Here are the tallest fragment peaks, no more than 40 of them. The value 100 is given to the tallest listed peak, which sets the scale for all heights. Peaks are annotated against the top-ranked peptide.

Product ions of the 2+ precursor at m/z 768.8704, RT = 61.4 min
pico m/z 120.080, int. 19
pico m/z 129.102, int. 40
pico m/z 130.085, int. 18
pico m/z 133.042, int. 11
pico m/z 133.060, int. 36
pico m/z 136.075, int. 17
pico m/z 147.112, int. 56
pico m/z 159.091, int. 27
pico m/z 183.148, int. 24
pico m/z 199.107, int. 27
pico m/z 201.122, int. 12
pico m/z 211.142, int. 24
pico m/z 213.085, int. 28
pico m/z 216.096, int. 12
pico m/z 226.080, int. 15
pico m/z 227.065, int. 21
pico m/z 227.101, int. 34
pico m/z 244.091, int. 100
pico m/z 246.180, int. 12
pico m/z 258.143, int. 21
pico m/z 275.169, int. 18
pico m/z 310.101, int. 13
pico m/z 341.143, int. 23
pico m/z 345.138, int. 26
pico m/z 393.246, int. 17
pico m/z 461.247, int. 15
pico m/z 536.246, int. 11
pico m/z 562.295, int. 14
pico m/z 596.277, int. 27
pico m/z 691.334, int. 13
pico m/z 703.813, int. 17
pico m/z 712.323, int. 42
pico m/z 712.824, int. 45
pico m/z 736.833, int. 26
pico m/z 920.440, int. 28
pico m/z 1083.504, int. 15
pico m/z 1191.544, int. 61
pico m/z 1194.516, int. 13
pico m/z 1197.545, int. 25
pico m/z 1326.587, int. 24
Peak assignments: 147.112 = y1 | 275.169 = y2 | 461.247 = y3 | 562.295 = y4 | 691.334 = y5 | 920.440 = y7 | 1083.504 = y8 | 1197.545 = y9 | 1326.587 = y10 | 712.323 = y11++ | 211.142 = b2 | 129.102 = y1-H2O | 130.085 = y1-NH3 | 258.143 = y2-NH3 | 703.813 = y11-NH3++ | 183.148 = a2 | 341.143 = int(PEN) | 136.075 = Y immonium | 159.091 = W immonium | 712.824 = y11++ isotope
Best candidate: LPENYTQETWQK, probability 0.99
Modifications: none
Error: +0.4 ppm
Matched intensity: 49%
Bonds covered: 10 of 11
Taxon: Sparus aurata

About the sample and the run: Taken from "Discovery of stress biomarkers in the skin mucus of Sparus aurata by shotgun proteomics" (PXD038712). The sample analysed here came from Sparus aurata. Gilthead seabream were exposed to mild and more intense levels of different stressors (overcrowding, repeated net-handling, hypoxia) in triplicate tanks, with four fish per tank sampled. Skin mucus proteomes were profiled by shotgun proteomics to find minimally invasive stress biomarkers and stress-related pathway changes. Cleaved with trypsin. What were the spectra measured on? Q Exactive.